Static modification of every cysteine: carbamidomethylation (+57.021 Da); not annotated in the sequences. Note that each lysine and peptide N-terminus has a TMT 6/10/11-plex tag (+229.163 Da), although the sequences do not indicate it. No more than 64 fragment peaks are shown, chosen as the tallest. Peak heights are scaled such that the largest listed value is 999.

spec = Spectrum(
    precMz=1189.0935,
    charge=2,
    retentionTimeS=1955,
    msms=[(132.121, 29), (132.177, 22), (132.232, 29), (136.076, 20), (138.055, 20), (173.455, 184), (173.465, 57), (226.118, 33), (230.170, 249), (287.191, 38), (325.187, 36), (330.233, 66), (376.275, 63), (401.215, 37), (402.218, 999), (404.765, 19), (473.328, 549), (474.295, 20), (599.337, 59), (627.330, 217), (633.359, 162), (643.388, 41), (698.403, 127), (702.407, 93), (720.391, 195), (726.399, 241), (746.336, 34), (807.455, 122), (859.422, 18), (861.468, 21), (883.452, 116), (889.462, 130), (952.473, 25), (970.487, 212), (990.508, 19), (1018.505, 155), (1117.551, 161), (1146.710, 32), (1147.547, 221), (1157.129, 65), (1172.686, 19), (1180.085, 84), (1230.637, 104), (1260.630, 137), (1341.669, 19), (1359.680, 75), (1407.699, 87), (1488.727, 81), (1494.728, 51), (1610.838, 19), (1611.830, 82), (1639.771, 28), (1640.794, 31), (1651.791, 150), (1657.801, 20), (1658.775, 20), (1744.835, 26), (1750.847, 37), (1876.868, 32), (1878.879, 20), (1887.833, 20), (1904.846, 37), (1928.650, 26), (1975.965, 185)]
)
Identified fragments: y1 (376.28), y2 (473.33), y3 (633.36), y4 (720.39), y5 (883.45), y6 (970.49), y7 (1117.55), y8 (1230.64), y9 (1359.68), y10 (1488.73), y11 (1651.79), y12 (1750.85), y14 (1975.97), b1 (287.19), b2 (402.22), b4 (627.33), b5 (726.40), b6 (889.46), b7 (1018.51), b8 (1147.55), b9 (1260.63), b10 (1407.70), b11 (1494.73), b12 (1657.80), b13 (1744.84), b14 (1904.85), y6-H2O (952.47), y9-H2O (1341.67), b12-H2O (1639.77), b14-NH3 (1887.83), a4 (599.34), a5 (698.40), a6 (861.47), a7 (990.51), a14 (1876.87), parent-H2O^2+ (1180.09), internal-PQ (226.12), internal-PQV (325.19), internal-PQVYEE (746.34), imm. Y (136.08), whole tag (230.17)
Plausible peptides:
  GDPQVYEELFSYSCPK (prob. 0.99)
PTMs: only the fixed ones
Mass error: +0.5 ppm
Cleavages seen: 14 of 15
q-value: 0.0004
Taxon: Homo sapiens
Measured neutral mass: 2376.172 Da

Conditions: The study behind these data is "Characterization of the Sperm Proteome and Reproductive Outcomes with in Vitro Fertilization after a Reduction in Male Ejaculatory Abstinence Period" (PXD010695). The material is from Homo sapiens. Recorded for this sample: material: sperm from semen; clinical group: normal. Cleavage enzyme: trypsin. Acquisition details: instrument Orbitrap Fusion, fragmentation HCD.